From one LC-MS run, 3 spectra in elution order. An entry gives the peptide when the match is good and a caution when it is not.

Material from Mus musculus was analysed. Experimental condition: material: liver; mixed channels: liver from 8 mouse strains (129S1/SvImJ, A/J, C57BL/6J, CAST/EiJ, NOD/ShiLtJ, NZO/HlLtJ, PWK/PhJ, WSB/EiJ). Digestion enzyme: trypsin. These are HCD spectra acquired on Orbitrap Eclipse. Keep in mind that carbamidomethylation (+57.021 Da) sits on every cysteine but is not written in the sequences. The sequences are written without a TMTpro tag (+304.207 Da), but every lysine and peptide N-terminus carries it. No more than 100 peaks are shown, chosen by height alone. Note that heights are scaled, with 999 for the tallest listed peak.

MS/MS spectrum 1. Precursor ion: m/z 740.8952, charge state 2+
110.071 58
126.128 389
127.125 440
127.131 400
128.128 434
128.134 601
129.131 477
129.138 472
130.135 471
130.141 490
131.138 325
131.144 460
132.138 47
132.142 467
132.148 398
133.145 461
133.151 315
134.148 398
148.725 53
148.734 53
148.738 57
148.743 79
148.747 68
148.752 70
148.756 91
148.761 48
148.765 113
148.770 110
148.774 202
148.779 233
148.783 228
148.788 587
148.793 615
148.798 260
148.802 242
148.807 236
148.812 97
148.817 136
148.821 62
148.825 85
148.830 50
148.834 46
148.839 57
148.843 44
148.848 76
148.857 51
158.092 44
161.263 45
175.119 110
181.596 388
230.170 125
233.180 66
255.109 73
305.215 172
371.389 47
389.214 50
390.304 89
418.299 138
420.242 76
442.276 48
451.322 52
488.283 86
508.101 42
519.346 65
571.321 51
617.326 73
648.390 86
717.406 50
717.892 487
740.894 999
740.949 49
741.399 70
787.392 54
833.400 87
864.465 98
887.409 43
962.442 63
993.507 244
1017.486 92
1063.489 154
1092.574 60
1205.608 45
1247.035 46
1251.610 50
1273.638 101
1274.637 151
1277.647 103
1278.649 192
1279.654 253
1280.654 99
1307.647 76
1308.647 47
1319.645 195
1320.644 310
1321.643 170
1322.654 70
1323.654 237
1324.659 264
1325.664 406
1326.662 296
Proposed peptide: ITESEEVVS[Formyl]R, 0.40
Assigned peaks: 740.894 (parent^2); 128.134 (reporter ion); 130.141 (reporter ion); 129.131 (reporter ion); 129.138 (reporter ion); 130.135 (reporter ion); 132.142 (reporter ion); 133.145 (reporter ion); 131.144 (reporter ion); 127.125 (reporter ion); 128.128 (reporter ion); 127.131 (reporter ion); 134.148 (reporter ion); 132.148 (reporter ion); 126.128 (reporter ion); 131.138 (reporter ion); 133.151 (reporter ion); 993.507 (b6); 305.215 (whole tag); 1063.489 (y9); 418.299 (b1); 175.119 (y1); 864.465 (b5); 390.304 (a1); 833.400 (y7); 488.283 (y4); 648.390 (b3); 617.326 (y5); 741.399 (parent^2 M+1); 519.346 (b2); 962.442 (y8); 1092.574 (b7); 389.214 (y3); 717.406 (b4-H2O); 132.138 (reporter ion); 158.092 (y1-NH3)

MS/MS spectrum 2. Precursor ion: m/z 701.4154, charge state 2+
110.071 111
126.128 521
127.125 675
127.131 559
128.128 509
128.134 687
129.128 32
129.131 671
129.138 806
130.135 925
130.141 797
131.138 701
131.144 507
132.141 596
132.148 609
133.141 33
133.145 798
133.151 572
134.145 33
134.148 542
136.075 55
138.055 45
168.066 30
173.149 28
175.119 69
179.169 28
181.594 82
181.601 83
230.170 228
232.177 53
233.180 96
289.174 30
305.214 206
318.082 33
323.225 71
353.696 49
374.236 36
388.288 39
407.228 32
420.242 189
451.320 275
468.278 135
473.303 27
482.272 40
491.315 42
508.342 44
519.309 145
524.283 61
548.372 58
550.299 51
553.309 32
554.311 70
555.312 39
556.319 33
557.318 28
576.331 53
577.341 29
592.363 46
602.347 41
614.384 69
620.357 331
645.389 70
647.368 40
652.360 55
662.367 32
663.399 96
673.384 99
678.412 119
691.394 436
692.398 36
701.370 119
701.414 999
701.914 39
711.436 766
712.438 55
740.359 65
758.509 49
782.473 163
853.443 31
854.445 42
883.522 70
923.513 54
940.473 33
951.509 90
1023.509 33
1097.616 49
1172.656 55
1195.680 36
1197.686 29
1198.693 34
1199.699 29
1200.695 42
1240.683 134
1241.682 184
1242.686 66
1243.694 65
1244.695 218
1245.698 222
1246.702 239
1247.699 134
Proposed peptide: S[Formyl]VTAPYK, 0.75; else SVT[Formyl]APYK, 0.10
Same sequence; the site is what is uncertain.
Assigned peaks, taking the likeliest candidate: 701.414 (parent^2); 130.135 (reporter ion); 129.138 (reporter ion); 133.145 (reporter ion); 130.141 (reporter ion); 711.436 (y3); 131.138 (reporter ion); 128.134 (reporter ion); 127.125 (reporter ion); 129.131 (reporter ion); 132.148 (reporter ion); 132.141 (reporter ion); 133.151 (reporter ion); 127.131 (reporter ion); 134.148 (reporter ion); 126.128 (reporter ion); 128.128 (reporter ion); 131.144 (reporter ion); 691.394 (b4); 620.357 (b3); 451.320 (y1); 305.214 (whole tag); 420.242 (b1); 782.473 (y4); 519.309 (b2); 673.384 (b4-H2O); 663.399 (a4); 951.509 (b6); 883.522 (y5); 614.384 (y2); 712.438 (y3 M+1); 136.075 (immonium Y); 923.513 (a6); 592.363 (a3); 491.315 (a2); 602.347 (b3-H2O); 701.914 (parent^2 M+1); 692.398 (b4 M+1); 134.145 (reporter ion); 133.141 (reporter ion); 129.128 (reporter ion)

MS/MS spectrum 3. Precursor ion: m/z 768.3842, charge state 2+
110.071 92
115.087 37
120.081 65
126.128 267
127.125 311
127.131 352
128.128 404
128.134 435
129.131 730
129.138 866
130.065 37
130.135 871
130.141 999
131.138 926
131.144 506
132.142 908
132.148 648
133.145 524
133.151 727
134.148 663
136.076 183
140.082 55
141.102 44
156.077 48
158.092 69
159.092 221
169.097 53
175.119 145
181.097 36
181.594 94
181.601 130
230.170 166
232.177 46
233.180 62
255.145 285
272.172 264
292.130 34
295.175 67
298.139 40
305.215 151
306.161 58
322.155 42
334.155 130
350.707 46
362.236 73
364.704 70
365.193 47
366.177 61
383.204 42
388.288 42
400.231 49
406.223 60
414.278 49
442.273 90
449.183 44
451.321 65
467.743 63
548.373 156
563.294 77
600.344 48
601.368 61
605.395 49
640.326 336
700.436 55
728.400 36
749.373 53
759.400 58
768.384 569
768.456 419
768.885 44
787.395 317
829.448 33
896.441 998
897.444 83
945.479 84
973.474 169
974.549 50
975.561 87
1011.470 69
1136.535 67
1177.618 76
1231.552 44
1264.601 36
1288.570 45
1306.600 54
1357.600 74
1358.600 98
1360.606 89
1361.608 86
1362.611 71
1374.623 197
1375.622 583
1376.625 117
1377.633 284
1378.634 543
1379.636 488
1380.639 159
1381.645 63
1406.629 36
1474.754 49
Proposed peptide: GYDFWYQPR, 0.99
Cleavages seen: 8 of 8; Order taken from the database: none
Assigned peaks: 130.141 (reporter ion); 896.441 (y6); 131.138 (reporter ion); 132.142 (reporter ion); 130.135 (reporter ion); 129.138 (reporter ion); 129.131 (reporter ion); 133.151 (reporter ion); 134.148 (reporter ion); 132.148 (reporter ion); 768.384 (parent^2); 133.145 (reporter ion); 131.144 (reporter ion); 128.134 (reporter ion); 128.128 (reporter ion); 127.131 (reporter ion); 640.326 (b3); 787.395 (b4); 127.125 (reporter ion); 255.145 (y2-NH3); 126.128 (reporter ion); 272.172 (y2); 159.092 (immonium W); 136.076 (immonium Y); 973.474 (b5); 305.215 (whole tag); 175.119 (y1); 334.155 (int. FW); 945.479 (a5); 897.444 (y6 M+1); 563.294 (y4); 362.236 (b1); 158.092 (y1-NH3); 1011.470 (y7); 1136.535 (b6); 120.081 (immonium F); 306.161 (int. FW-CO); 759.400 (a4); 749.373 (y5); 400.231 (y3); 449.183 (int. DFW); 768.885 (parent^2 M+1); 383.204 (y3-NH3); 1264.601 (b7); 292.130 (int. YQ)